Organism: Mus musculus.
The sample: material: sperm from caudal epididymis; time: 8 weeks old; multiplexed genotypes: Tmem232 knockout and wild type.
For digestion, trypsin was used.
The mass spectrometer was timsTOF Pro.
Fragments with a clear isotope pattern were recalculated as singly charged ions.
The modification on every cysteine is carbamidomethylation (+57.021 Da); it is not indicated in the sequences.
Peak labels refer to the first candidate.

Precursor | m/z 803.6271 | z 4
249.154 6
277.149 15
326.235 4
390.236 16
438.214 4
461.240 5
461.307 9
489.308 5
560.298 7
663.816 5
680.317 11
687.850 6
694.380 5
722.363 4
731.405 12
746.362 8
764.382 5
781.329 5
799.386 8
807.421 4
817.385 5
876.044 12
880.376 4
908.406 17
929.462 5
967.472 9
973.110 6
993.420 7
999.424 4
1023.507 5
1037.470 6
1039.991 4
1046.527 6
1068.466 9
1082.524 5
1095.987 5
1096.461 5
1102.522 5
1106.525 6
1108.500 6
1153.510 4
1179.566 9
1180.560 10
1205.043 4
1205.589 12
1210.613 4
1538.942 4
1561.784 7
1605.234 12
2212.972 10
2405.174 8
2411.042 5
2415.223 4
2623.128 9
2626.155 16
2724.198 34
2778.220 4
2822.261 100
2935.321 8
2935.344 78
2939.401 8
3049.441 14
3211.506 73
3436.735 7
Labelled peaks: 461.240 = y4, 560.298 = y5 +V, 746.362 = y7 +DA, 438.214 = y8++ +E, 1102.522 = y11 +GGL, 680.317 = y13++ +PC, 1039.991 = y19++, 908.406 = y25+++, 2822.261 = y26 +V, 2935.344 = y27 +I, 277.149 = b2 +YL, 390.236 = b3 +I, 489.308 = b4 +V, 799.386 = precursor-NH3++++, 3211.506 = precursor
Proposed peptide: YLIVVTDGHPLEGYKEPCGGLEDAVNEAK + a calcium ion in place of two protons (+37.947 Da) (site open)
Posterior probability: 40%
Not ruled out: none of these [60%]